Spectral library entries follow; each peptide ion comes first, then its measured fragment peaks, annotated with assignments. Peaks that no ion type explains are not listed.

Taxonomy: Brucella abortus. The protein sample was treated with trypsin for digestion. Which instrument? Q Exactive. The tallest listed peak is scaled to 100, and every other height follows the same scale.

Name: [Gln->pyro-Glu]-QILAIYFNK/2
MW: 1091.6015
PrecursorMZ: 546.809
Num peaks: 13
120.081 17 imm. F
129.103 71 y1-H2O
130.087 16 y1-NH3
136.076 13 imm. Y
147.113 61 y1
197.129 15 a2
261.157 41 y2
338.208 100 b3
408.227 35 y3
409.246 29 b4
571.292 58 y4
684.374 29 y5
755.413 17 y6
Estimated probability: 0.99

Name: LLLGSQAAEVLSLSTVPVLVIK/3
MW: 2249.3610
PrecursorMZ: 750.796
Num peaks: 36
130.087 2 y1-NH3
147.113 8 y1
169.134 3 internal-VP-CO
185.165 3 internal-VL-CO
197.129 13 internal-VP
199.181 35 a2
213.160 4 internal-VL
227.176 40 b2
229.121 2 internal-EV
260.199 13 y2
310.212 23 internal-PVL
334.739 3 y6 2+
340.260 2 b3
359.265 11 y3
371.196 3 internal-AAEV
386.204 2 internal-LGSQ
409.281 34 internal-VPVL
472.350 10 y4
522.366 10 internal-PVLVI
612.370 4 b6
668.472 100 y6
683.409 11 b7
754.450 11 b8
767.547 20 y7
865.485 7 b9-H2O
868.588 34 y8
883.490 43 b9
955.623 74 y9
964.546 8 b10-H2O
982.561 39 b10
1068.713 14 y10
1095.651 6 b11
1155.746 24 y11
1164.668 19 b12-H2O
1182.670 3 b12
1268.807 3 y12
Estimated probability: 0.99

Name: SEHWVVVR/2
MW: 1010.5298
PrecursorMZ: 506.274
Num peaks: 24
158.093 2 y1-NH3
175.119 30 y1
189.088 8 a2
199.145 3 internal-VV
217.084 2 b2
249.100 6 internal-EH-H2O
257.162 8 y2-NH3
267.109 3 internal-EH
274.188 4 y2
286.155 3 internal-WV
296.153 10 internal-HW-CO
324.146 13 internal-HW
336.133 18 b3-H2O
354.142 31 b3
373.257 16 y3
385.223 2 internal-WVV
398.236 44 y6 2+
472.326 53 y4
512.227 2 a4
540.222 3 b4
639.291 3 b5
641.378 3 y5-NH3
658.405 100 y5
795.467 18 y6
Estimated probability: 0.99